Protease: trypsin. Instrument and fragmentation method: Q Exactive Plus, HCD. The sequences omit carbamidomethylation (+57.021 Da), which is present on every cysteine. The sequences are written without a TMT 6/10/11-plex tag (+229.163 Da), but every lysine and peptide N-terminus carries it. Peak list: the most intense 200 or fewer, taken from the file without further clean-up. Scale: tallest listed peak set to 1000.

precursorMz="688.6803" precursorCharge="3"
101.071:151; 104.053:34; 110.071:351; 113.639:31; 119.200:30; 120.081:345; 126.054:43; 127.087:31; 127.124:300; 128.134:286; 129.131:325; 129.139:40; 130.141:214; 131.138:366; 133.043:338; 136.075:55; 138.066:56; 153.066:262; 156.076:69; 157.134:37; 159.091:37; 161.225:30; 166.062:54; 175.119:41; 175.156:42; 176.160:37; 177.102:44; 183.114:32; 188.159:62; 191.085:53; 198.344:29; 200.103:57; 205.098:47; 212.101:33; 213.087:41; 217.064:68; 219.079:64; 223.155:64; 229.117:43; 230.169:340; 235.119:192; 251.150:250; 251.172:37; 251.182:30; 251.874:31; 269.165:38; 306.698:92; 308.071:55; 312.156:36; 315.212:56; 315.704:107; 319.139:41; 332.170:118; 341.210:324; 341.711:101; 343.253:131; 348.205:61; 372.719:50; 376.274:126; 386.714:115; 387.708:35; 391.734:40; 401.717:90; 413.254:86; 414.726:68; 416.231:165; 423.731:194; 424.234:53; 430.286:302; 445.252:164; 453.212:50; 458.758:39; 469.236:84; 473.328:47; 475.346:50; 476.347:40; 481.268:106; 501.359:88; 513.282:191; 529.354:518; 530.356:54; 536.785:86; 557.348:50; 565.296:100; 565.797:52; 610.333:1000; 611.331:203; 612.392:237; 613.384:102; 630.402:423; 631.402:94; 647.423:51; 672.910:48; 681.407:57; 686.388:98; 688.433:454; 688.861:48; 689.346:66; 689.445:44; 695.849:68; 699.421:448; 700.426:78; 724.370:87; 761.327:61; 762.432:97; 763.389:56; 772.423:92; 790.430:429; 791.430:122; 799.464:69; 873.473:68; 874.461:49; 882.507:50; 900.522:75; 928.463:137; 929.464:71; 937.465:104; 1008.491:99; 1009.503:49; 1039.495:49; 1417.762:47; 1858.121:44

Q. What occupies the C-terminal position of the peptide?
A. Phenylalanine (F)

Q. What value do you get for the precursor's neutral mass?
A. Computed: 2063.019 Da. Method: (m/z − 1.00728) × 3.

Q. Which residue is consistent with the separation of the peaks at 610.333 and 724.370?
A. That is a gap of 114.037, so it matches asparagine (N) (residue mass 114.043).

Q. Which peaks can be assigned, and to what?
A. y3 at 416.231, y4 at 513.282, y5 at 610.333, y6 at 724.370, y8 at 928.463, b1 at 343.253, b2 at 430.286, b3 at 529.354, b4 at 630.402, b5 at 790.430, b6 at 937.465, b7 at 1008.491, y9-NH3 at 1039.495, b4-H2O at 612.392, b5-H2O at 772.423, b6-CH4SO at 873.473, a3 at 501.359, a5 at 762.432, internal GF-CO at 177.102, internal M[+15.9949]A-CO at 191.085, internal AQ at 200.103, internal GF at 205.098, internal NP at 212.101, internal M[+15.9949]A at 219.079, internal HL-CO at 223.155, internal PH at 235.119, internal HL at 251.150, internal CM[+15.9949] at 308.071, internal GFN at 319.139, internal PPH at 332.170, internal PPHL at 445.252, immonium Q at 101.071, immonium M at 104.053, immonium H at 110.071, immonium F at 120.081, immonium C(cam) at 133.043, whole tag at 230.169, reporter at 127.124, reporter at 128.134, reporter at 129.131, reporter at 129.139, reporter at 130.141, reporter at 131.138, b3 13C at 530.356, y5 13C at 611.331, b4 13C at 631.402, b5 13C at 791.430, y8 13C at 929.464, b7 13C at 1009.503

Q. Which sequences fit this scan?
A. LSVTCM[+15.9949]AQGFNPPHLF
Probability: 99%
Also possible: n/a

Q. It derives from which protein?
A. Ig mu chain C region (P01875), residues 340 to 355; the same sequence is also encoded elsewhere (other genes: 1).

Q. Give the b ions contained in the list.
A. b1, b2, b3, b4, b5, b6 and b7.

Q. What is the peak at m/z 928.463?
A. It is y8 at m/z 928.463: the last 8 residues (GFNPPHLF), charge 1+.

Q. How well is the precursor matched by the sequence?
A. Theory gives m/z 688.6797; the error is then +0.9 ppm.